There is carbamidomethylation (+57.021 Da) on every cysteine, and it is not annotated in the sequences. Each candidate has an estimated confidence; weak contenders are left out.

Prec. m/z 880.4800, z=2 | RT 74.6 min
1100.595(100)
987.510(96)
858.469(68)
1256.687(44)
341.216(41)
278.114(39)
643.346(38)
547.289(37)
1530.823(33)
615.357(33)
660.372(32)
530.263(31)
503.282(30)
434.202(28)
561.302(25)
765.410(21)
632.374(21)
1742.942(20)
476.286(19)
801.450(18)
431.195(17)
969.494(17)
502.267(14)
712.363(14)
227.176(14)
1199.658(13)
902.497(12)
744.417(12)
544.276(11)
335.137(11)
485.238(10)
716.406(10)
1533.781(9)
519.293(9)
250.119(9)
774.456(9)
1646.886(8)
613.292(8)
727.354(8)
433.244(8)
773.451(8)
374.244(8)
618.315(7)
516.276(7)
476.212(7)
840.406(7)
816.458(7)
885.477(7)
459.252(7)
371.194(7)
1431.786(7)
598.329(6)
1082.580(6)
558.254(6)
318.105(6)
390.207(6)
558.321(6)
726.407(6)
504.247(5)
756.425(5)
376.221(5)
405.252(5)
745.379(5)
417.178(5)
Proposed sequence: ILNYGVIEGGQLEQVK
Certainty: 99%
Modified residues: none
Chemical formula: C79H130N20O25
Theoretical neutral mass: 1758.9516 Da
Share of listed intensity explained: 65%
Bonds covered: 12 of 15
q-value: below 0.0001
Measured neutral mass: 1758.945 Da
Residues the ladder does not order: Q11-L12, Q14-K16
Fragment matches:
* 374.244 = y3 +QVK
* 503.282 = y4 +E
* 744.417 = y6 +QL
* 801.450 = y7 +G
* 858.469 = y8 +G
* 987.510 = y9 +E
* 1100.595 = y10 +I
* 1199.658 = y11 +V
* 1256.687 = y12 +G
* 1533.781 = y14 +NY
* 1646.886 = y15 +L
* 227.176 = b2 +IL
* 341.216 = b3 +N
* 561.302 = b5 +YG
* 660.372 = b6 +V
* 773.451 = b7 +I
* 902.497 = b8 +E
* 726.407 = y6-H2O
* 969.494 = y9-H2O
* 1082.580 = y10-H2O
* 544.276 = b5-NH3
* 643.346 = b6-NH3
* 756.425 = b7-NH3
* 885.477 = b8-NH3
* 632.374 = a6
* 250.119 = int(NY-CO)
* 278.114 = int(NY)
* 335.137 = int(NYG)
* 371.194 = int(QLE)
* 433.244 = int(YGVI)
* 434.202 = int(NYGV)

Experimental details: Origin (species): Schizosaccharomyces pombe 927. Conditions of this sample: material: mitochondria; extract: anti-cMyc immunoprecipitate. Proteins were digested with trypsin. Measured on timsTOF Pro.